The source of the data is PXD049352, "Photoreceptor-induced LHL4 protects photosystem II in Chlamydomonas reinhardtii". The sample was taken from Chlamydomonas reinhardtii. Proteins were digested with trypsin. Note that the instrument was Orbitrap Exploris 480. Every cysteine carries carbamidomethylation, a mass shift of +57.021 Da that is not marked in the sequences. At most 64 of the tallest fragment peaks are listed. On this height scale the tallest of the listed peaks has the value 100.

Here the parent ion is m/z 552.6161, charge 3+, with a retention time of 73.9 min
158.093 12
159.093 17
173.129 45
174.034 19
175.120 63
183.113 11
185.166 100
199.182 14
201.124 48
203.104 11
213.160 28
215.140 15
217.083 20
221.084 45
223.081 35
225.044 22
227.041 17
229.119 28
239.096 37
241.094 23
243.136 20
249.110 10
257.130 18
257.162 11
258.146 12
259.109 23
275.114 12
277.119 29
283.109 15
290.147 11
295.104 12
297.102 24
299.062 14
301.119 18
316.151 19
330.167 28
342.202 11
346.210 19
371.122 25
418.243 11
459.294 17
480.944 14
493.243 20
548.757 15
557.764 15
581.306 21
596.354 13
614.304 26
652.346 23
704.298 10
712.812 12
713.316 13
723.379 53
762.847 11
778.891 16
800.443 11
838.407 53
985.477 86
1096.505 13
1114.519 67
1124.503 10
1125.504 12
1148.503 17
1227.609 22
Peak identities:
ion	m/z
y1	175.12
y2	290.15
y3	418.24
y4	581.31
y5	652.35
y6	723.38
y7	838.41
y8	985.48
y8 2+	493.24
y9	1114.52
y9 2+	557.76
y10	1227.61
y10 2+	614.30
y13 2+	778.89
b2	201.12
b3	316.15
y1-NH3	158.09
y9-H2O	1096.51
y9-H2O 2+	548.76
b2-H2O	183.11
a2	173.13
internal LE-CO	215.14
internal TD	217.08
internal DL	229.12
internal LE	243.14
internal EF-H2O	259.11
internal EF	277.12
internal TDL	330.17
internal DLL	342.20
Sequence: VTDLLEFDAAYKDR
Confidence: very high
Mass error: +3.8 ppm; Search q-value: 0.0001; Protein: Mannosyl-oligosaccharide glucosidase (CHLRE_13g579734v5, A0A2K3D0A9); Position in protein: 56-69; Taxon: Chlamydomonas reinhardtii; Order not shown by the fragments: none